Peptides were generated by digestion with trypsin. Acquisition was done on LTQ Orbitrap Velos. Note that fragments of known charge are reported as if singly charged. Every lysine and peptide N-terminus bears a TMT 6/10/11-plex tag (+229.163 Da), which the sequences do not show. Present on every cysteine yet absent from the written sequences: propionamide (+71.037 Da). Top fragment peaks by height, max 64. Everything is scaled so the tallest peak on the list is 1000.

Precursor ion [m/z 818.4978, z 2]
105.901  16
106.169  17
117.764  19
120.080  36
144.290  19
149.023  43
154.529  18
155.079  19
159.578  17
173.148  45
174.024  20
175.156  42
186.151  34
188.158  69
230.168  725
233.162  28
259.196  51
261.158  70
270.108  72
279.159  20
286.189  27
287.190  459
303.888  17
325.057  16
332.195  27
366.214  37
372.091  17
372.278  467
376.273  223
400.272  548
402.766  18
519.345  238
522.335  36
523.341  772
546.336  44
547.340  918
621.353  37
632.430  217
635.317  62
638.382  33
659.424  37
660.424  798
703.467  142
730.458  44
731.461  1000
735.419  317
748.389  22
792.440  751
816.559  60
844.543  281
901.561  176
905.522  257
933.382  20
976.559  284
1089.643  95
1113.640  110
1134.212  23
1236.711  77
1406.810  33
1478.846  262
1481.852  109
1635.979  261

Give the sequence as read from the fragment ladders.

Converting the precursor at m/z 818.4978 (2+) to neutral mass gives 1634.981 Da.

Reading from the C-terminal end, the y series starts at water plus a proton (19.018):
y1 376.273: +357.255 = K(+229.16)
y2 523.341: +147.068 = F
y4 735.419: +212.078 = a gap, perhaps D + P
y5 792.440: +57.021 = G
y6 905.522: +113.082 = L/I
y7 976.559: +71.037 = A
y8 1089.643: +113.084 = L/I
y9 1236.711: +147.068 = F
Between the last y ion and the whole peptide (MH+): 399.28 = a gap, perhaps A + V, or G + L/I, after taking off the terminal +229.16

b-ion ladder, read starting at the N-terminus, from a single proton (1.007):
b1 287.190: +286.183 = G with the terminal +229.16
b2 400.272: +113.082 = L/I
b3 547.340: +147.068 = F
b4 660.424: +113.084 = L/I
b5 731.461: +71.037 = A
b6 844.543: +113.082 = L/I
b7 901.561: +57.018 = G
b9 1113.640: +212.079 = a gap, perhaps D + P
MH+ - H2O - last b ion: 504.34 = a gap, perhaps F + K(+229.16)

From these steps alone: GLFLALG<212.079>FK. L is written for L/I.

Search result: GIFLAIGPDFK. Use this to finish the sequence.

The gap of 212.079 is PD, calculated 212.080.
Its calculated mass is 1634.980 Da, and the precursor gives 1634.981.

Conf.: 0.99
Labelled peaks: 376.273 [y(1) +K] | 523.341 [y(2) +F] | 735.419 [y(4) +PD] | 792.440 [y(5) +G] | 905.522 [y(6) +I] | 976.559 [y(7) +A] | 1089.643 [y(8) +L] | 1236.711 [y(9) +F] | 287.190 [b(1) +G] | 400.272 [b(2) +I] | 547.340 [b(3) +F] | 660.424 [b(4) +L] | 731.461 [b(5) +A] | 844.543 [b(6) +I] | 901.561 [b(7) +G] | 1113.640 [b(9) +PD] | 259.196 [a(1)] | 372.278 [a(2)] | 519.345 [a(3)] | 632.430 [a(4)] | 703.467 [a(5)] | 1635.979 [precursor] | 155.079 [GP internal] | 233.162 [IF-CO internal] | 261.158 [IF internal] | 270.108 [GPD internal] | 332.195 [FLA internal] | 120.080 [imm F] | 230.168 [cleaved tag]